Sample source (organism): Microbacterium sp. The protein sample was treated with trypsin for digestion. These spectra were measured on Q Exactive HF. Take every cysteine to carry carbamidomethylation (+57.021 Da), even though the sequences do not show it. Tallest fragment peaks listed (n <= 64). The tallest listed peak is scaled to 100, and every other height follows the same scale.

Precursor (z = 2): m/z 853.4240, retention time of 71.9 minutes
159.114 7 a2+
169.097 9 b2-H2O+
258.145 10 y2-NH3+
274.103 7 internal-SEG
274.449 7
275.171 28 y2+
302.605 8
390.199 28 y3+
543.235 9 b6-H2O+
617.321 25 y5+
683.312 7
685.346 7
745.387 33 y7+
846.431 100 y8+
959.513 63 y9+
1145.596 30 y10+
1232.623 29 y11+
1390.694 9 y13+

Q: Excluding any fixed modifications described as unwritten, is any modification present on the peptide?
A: Modifications to report: none.

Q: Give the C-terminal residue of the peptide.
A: Residue: lysine (K).

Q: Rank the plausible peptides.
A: VSEGTSWITGANIDQK
Confidence: high

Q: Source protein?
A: Proline--tRNA ligase (proS, A0AAJ5SJN9, Microbacterium maritypicum), residues 371 to 386 (shared; other genes: 1).

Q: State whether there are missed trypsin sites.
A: No, none.